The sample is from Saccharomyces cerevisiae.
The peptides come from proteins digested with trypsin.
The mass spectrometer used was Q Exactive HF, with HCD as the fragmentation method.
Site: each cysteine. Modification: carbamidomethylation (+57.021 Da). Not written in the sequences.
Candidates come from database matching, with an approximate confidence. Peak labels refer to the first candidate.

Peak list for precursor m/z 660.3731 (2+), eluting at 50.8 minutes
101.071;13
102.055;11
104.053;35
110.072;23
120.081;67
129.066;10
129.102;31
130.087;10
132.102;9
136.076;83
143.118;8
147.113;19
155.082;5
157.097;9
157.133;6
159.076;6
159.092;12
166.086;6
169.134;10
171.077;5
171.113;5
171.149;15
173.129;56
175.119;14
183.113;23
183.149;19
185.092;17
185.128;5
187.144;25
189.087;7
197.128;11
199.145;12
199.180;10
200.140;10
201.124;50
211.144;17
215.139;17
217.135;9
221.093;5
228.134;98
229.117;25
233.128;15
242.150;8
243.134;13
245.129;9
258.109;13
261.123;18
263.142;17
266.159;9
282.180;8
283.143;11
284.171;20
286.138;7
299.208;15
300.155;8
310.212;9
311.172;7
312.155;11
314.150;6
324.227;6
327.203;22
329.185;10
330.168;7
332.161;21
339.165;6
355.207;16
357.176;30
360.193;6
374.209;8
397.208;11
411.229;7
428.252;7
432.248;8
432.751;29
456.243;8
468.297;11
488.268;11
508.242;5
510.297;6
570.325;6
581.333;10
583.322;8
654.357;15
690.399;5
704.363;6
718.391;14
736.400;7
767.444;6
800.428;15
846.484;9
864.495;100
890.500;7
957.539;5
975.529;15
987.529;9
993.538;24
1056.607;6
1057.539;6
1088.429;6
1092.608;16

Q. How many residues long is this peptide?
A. 13 residues in total.

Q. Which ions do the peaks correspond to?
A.
mz,ion
101.071,a2+
102.055,immonium E
110.072,immonium H
129.066,b2+
129.102,y1-H2O+
130.087,y1-NH3+
147.113,y1+
200.140,a3+
228.134,b3+
266.159,y2-H2O+
282.180,int(PLA)
284.171,y2+
299.208,a4+
300.155,int(LAD)
327.203,b4+
355.207,y3+
397.208,int(PLAD)
428.252,a5+
432.751,y8++
456.243,b5+
468.297,y4+
488.268,y9-H2O++
581.333,int(PLADIA)
583.322,y5+
654.357,y6+
767.444,y7+
846.484,y8-H2O+
864.495,y8+
975.529,y9-H2O+
993.538,y9+
1092.608,y10+

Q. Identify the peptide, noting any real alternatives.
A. GAVVEPLADIAHK, 0.90

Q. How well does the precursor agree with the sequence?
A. The m/z calculates to 660.3695, so the error is +5.4 ppm.

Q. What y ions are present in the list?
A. y1, y2, y3, y4, y5, y6, y7, y8, y9 and y10.

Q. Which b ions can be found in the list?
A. b2, b3, b4 and b5.

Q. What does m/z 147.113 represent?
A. The identity of the m/z 147.113 peak is y1+: the last residue (K), charge 1+.